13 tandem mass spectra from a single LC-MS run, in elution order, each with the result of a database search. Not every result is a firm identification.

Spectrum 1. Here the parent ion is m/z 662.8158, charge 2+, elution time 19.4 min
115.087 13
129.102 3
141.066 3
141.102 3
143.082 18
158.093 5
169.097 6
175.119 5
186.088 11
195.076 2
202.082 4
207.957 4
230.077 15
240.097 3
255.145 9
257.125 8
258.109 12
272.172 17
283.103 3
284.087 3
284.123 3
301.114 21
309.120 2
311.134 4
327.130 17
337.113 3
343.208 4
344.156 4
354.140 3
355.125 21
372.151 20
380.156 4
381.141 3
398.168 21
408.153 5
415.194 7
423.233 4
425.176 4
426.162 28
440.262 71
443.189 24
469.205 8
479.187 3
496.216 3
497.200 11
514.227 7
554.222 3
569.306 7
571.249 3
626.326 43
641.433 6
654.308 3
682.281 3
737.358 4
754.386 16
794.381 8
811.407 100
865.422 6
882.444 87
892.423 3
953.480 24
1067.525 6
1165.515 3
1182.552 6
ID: AADNWC(+57.02)RYLR
Reliability: 55%
Ion assignments: a2 (115.087), b2 (143.082), y1-NH3 (158.093), y1 (175.119), b3-H2O (240.097), b3 (258.109), a4 (344.156), b4-H2O (354.140), b4-NH3 (355.125), b4 (372.151), prec-NH3²⁺ (654.308), y6 (953.480), y7 (1067.525), y8-NH3 (1165.515), y8 (1182.552)

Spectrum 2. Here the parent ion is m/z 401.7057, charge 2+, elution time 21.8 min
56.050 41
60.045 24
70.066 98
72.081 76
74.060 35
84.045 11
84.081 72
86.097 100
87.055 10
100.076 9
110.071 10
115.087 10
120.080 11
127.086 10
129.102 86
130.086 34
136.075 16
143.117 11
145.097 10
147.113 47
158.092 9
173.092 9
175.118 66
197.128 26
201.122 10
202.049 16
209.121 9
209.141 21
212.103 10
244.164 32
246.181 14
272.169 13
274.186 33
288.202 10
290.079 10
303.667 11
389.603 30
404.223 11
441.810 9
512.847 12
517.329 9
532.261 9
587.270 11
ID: not identified

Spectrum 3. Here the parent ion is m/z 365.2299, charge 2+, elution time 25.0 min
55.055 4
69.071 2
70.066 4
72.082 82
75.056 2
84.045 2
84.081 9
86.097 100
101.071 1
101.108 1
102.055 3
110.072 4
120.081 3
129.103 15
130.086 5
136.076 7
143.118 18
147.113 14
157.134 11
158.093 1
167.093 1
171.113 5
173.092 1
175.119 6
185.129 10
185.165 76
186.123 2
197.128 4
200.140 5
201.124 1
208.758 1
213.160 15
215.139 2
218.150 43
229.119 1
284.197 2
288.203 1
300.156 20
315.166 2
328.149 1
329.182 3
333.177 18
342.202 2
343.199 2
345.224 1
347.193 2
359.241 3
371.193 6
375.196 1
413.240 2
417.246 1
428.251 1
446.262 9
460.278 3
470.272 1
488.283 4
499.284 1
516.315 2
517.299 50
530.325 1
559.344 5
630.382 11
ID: VIALDAK
Reliability: 90%
Monoisotopic mass: 728.4432 Da; Error: +2.7 ppm; Share of listed intensity explained: 82%
Ion assignments: imm. V (72.082), imm. K-NH3 (84.081), imm. L/I (86.097), imm. K (101.108), y1-H2O (129.103), y1-NH3 (130.086), y1 (147.113), int(IA-CO) (157.134), int(IA) (185.129), a2 (185.165), y2-H2O (200.140), y2-NH3 (201.124), b2 (213.160), y2 (218.150), int(LD) (229.119), b3 (284.197), int(ALD) (300.156), y3-H2O (315.166), y3 (333.177), int(ALDA) (371.193), int(IALD) (413.240), y4-H2O (428.251), y4 (446.262), y5-H2O (499.284), y5 (517.299), y6 (630.382)

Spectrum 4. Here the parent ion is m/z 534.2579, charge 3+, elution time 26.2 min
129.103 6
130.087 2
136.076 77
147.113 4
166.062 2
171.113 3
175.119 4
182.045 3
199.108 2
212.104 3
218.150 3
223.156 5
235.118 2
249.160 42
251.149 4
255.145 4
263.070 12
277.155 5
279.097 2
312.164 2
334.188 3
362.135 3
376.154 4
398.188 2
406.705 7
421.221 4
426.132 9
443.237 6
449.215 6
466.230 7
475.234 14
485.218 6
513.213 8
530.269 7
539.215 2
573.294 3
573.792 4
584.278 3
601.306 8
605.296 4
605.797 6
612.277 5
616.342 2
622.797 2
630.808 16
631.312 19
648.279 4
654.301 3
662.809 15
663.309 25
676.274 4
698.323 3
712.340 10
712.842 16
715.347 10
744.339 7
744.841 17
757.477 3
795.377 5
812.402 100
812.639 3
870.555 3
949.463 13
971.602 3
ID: no reliable match

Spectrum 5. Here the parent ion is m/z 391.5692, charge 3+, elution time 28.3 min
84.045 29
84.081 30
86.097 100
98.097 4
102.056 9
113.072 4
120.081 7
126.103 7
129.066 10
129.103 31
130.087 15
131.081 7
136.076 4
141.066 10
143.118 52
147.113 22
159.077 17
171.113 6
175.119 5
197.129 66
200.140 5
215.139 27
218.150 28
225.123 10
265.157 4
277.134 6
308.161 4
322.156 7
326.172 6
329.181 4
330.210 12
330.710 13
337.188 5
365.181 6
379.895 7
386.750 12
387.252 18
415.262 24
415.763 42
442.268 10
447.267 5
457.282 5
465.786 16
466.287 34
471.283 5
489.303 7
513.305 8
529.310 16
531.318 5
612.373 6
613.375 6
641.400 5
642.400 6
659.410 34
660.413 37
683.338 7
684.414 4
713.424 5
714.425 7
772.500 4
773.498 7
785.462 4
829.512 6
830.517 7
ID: not identified

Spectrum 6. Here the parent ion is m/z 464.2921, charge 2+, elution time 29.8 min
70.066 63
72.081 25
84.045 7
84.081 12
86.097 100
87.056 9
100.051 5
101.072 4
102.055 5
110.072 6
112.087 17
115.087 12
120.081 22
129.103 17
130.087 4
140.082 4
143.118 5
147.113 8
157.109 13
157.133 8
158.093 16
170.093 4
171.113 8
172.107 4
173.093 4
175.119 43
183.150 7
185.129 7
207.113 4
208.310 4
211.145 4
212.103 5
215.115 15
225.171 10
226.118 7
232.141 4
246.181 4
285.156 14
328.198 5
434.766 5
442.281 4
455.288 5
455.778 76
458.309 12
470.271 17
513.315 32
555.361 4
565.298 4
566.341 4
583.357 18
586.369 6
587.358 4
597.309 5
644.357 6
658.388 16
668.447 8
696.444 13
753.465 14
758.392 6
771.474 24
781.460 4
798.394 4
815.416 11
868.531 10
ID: RLAELLGR
Reliability: 98%
Monoisotopic mass: 926.5661 Da; Error: +3.8 ppm; Share of listed intensity explained: 57%
Ion assignments: imm. E-H2O (84.045), imm. L/I (86.097), imm. E (102.055), imm. R-NH3 (112.087), int(LG-CO) (143.118), y1-H2O (157.109), int(LA-CO) (157.133), y1-NH3 (158.093), int(LG) (171.113), y1 (175.119), int(LA) (185.129), y2-NH3 (215.115), y2 (232.141), y3-NH3 (328.198), a4 (442.281), prec-H2O²⁺ (455.288), prec-NH3²⁺ (455.778), y4 (458.309), b4 (470.271), a5 (555.361), b5 (583.357), y5 (587.358), y6 (658.388), a6 (668.447), b6 (696.444), b7 (753.465), y7 (771.474)

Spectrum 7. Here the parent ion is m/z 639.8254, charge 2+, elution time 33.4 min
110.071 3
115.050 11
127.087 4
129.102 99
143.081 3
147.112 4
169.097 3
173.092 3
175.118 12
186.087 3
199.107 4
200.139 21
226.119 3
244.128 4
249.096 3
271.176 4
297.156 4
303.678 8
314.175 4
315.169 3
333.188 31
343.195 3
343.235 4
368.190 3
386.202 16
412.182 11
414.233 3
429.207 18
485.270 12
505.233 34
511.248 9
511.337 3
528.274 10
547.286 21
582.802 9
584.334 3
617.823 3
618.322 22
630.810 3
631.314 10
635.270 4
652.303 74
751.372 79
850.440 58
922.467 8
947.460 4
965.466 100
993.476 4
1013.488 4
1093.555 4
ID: unassigned

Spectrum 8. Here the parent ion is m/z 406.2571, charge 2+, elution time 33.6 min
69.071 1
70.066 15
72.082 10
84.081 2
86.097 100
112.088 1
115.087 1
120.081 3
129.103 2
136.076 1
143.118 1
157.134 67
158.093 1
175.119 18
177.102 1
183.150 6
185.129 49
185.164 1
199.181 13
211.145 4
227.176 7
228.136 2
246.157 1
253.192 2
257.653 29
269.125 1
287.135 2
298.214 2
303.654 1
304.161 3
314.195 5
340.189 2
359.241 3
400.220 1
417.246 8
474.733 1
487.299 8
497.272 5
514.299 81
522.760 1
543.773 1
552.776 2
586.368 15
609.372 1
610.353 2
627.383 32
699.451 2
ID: AILPLER
Reliability: 40%
Close rivals: ALLPLER (prob. 40%)
The I/L forms fit the peaks equally well.
Ion assignments (first sequence): imm. P (70.066), imm. L/I (86.097), imm. R-NH3 (112.088), a2 (157.134), y1-NH3 (158.093), y1 (175.119), int(LP-CO) (183.150), b2 (185.129), int(IL-CO) (199.181), int(LP) (211.145), int(IL) (227.176), y4²⁺ (257.653), y2-NH3 (287.135), b3 (298.214), y2 (304.161), y5²⁺ (314.195), int(PLE) (340.189), y3-NH3 (400.220), y3 (417.246), y4-NH3 (497.272), y4 (514.299), y5-H2O (609.372), y5-NH3 (610.353), y5 (627.383)

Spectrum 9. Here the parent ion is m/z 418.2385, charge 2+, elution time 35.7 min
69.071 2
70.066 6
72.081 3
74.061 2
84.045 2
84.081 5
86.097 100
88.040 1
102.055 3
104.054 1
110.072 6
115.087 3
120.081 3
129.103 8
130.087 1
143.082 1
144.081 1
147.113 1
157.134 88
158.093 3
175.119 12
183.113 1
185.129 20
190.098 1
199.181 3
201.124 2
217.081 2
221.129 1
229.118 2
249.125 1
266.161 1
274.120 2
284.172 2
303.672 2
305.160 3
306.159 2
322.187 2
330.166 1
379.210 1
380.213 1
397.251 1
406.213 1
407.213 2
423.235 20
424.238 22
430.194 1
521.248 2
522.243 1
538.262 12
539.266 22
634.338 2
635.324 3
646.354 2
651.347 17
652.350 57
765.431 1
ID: AILDTFR
Reliability: 80%
Ion assignments: imm. T (74.061), imm. L/I (86.097), imm. D (88.040), imm. F (120.081), a2 (157.134), y1-NH3 (158.093), y1 (175.119), b2 (185.129), int(LD-CO) (201.124), int(DT) (217.081), int(TF-CO) (221.129), int(LD) (229.118), int(TF) (249.125), y2-NH3 (305.160), y2 (322.187), int(LDT) (330.166), y3-NH3 (406.213), y3 (423.235), y4 (538.262), y5 (651.347)

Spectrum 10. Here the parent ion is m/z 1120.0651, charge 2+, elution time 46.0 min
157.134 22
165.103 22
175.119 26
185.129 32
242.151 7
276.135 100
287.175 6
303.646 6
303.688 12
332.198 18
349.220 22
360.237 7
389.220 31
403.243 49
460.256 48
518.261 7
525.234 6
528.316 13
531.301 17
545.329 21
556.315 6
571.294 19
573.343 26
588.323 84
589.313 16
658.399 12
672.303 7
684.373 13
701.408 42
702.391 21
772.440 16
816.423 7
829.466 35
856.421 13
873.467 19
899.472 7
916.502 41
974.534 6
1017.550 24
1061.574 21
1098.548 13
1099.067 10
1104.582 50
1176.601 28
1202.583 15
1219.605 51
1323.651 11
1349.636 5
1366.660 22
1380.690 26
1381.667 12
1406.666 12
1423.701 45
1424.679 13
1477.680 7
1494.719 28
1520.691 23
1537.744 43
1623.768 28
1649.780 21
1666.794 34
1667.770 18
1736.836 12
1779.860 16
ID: unassigned

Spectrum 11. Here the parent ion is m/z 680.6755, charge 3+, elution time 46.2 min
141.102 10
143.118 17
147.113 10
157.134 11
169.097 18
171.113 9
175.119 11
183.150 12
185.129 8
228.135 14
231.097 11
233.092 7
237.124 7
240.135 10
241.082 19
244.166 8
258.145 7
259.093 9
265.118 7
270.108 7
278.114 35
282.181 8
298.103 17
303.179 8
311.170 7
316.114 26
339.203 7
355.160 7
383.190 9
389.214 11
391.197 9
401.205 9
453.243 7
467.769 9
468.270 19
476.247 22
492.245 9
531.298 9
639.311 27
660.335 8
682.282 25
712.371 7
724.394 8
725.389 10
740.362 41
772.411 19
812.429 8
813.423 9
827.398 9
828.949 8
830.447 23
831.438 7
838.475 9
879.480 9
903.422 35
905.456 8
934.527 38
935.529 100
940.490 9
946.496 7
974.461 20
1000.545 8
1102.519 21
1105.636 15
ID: unassigned

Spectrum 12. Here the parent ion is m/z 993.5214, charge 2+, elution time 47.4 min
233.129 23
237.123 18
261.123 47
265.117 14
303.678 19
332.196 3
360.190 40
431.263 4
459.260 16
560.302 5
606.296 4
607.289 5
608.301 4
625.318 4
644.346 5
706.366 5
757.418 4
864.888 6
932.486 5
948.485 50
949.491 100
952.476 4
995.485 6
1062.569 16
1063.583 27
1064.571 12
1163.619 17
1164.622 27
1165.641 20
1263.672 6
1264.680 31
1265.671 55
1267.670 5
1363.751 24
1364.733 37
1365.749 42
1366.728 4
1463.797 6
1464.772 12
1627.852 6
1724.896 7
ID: unknown

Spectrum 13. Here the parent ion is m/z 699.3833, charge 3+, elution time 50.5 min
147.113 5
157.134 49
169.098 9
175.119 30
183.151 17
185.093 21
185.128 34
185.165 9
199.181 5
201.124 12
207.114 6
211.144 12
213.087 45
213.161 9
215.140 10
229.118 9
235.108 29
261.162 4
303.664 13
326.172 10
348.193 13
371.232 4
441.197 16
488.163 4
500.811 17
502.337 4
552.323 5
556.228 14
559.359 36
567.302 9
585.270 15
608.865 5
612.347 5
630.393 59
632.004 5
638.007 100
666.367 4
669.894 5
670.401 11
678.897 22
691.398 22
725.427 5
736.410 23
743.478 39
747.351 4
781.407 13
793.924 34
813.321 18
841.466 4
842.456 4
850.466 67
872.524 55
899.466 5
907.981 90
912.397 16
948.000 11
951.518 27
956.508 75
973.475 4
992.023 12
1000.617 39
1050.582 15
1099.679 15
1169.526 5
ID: unidentified

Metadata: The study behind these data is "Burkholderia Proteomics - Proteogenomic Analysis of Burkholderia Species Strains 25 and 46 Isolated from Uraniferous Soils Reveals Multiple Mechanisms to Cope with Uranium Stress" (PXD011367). The sample analysed here came from Burkholderia sp. H5.7(2011). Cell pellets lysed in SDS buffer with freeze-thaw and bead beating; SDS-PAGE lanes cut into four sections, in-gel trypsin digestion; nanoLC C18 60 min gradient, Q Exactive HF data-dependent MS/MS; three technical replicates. Sample details: strain: SRS-46; genome: SAMN08567954; material: cells; treatment: untreated (no uranium); dose: 0 µM uranium; time: 1 day; medium: 4 M medium with 0.04% yeast extract. Enzymatic digestion was performed using trypsin.